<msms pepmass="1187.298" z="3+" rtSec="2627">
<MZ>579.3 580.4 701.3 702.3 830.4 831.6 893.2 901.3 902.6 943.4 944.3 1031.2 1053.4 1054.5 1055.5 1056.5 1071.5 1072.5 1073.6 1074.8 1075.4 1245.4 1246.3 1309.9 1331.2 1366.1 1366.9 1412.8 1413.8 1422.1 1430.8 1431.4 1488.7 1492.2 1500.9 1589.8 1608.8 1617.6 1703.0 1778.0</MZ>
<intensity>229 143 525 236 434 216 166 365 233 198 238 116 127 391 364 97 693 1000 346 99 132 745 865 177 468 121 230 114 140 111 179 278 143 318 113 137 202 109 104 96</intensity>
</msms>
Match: (tmt)-VQEDEAPPRPPLPELYSPEDQPPAVPPLPR
Assignment confidence: 0.90
Alternative assignments: none close
PTMs: a TMT 6/10/11-plex tag on the N-terminus
Theoretical neutral mass: 3558.8561 Da
Share of listed intensity explained: 39%
Cleavages seen: 9 of 29
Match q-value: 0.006
Measured neutral mass: 3558.872 Da
Residues the ladder does not order: V1-D4, P7-E14, L15-Y16, P18-D20, P22-V25, P26-R30
Ions assigned: 579.3 -> y5; 701.3 -> b4; 702.3 -> b4+i; 830.4 -> b5; 893.2 -> b14²⁺; 901.3 -> b6; 943.4 -> y9; 1031.2 -> b16²⁺; 1054.5 -> y10-NH3; 1071.5 -> y10; 1245.4 -> b20²⁺; 1366.1 -> y25²⁺; 1412.8 -> y13

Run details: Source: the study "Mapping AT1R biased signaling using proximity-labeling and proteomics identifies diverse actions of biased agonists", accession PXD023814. Species of origin: Homo sapiens. The sample: material: cells (streptavidin-enriched proximity-labeled proteins); genotype: doxycycline-inducible AT1R-APEX overexpression; extract: biotin-streptavidin enrichment; method: TMT multiplexed labeling, Orbitrap. Digestion: trypsin. MS/MS fragmentation: CID. MS2 resolution: low (0.5 m/z tolerance).